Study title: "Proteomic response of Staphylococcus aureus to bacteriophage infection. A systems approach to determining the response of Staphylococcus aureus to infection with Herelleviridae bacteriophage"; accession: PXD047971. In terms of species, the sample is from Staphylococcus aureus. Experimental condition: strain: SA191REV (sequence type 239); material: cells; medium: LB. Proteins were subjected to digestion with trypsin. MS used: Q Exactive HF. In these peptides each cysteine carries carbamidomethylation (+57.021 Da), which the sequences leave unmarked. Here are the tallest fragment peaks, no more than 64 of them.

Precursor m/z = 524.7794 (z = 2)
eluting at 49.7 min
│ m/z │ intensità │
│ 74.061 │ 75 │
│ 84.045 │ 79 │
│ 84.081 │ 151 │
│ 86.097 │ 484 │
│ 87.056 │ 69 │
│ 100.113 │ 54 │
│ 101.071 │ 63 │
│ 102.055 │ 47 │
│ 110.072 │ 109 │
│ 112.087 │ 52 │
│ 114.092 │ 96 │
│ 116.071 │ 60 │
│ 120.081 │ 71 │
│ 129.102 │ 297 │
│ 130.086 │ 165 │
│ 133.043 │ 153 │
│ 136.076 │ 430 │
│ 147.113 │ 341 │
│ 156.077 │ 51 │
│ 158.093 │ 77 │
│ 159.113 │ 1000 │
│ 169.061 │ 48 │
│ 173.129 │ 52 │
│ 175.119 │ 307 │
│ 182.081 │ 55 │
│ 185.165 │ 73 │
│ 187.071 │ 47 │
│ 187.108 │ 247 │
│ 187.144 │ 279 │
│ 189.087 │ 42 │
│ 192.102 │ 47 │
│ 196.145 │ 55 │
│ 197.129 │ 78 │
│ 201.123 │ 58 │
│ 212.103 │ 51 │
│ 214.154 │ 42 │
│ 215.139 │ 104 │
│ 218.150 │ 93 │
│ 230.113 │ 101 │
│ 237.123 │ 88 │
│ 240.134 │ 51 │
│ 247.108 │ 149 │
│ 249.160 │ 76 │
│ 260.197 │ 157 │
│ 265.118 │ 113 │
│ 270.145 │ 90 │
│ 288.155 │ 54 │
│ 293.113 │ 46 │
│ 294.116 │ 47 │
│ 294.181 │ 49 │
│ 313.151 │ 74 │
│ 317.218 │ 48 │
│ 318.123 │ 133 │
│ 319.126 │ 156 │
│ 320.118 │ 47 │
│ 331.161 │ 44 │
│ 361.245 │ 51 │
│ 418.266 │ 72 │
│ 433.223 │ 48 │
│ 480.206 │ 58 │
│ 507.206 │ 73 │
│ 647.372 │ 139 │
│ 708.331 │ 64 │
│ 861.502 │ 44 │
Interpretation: EGVSTSEIVK
Certainty: possible, 60%
Interpreted peaks:
T immonium	74.06
E-H2O immonium	84.05
K-NH3 immonium	84.08
L/I immonium	86.10
a1	102.06
y1-H2O	129.10
y1-NH3	130.09
y1	147.11
b2-H2O	169.06
b2	187.07
Apparently also in the isolation window: SVTLTQTVAK, charge 2, m/z 524.31; its peaks: b2 187.11, y2 218.15, b3 288.16, y3 317.22, y4 418.27, y6 647.37, y8 861.50